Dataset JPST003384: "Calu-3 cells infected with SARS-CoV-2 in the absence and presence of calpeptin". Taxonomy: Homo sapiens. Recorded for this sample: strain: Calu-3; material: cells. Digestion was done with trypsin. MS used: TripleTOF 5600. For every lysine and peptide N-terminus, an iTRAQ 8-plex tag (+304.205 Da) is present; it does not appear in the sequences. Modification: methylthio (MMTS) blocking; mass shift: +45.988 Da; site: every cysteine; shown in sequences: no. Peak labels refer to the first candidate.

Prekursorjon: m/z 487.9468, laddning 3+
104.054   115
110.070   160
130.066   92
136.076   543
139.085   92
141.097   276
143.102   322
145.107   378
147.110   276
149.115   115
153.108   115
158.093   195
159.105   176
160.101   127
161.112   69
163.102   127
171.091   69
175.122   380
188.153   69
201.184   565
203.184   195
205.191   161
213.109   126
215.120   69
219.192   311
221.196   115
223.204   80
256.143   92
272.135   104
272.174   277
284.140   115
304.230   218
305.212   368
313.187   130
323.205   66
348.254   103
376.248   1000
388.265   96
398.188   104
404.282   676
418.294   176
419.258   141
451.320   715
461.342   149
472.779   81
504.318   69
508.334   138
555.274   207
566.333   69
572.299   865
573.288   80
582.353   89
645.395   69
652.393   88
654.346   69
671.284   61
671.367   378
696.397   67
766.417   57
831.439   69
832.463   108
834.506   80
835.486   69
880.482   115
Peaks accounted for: y1+ +K 451.320, y2+ +M 582.353, y3+ +N 696.397, b1+ +A 376.248, b3+ +IY 652.393, b5+ +NN 880.482, a1+ 348.254, a2+ 461.342, imm. M 104.054, imm. Y 136.076, intact tag 305.212
Call: AIYNNMK (95%)
Modified residues: only the fixed ones
Calculated monoisotopic mass: 1460.8271 Da
Precursor error: -5.8 ppm
Matched intensity: 26%
Bonds covered: 5 of 6
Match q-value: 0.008
Precursor neutral mass: 1460.819 Da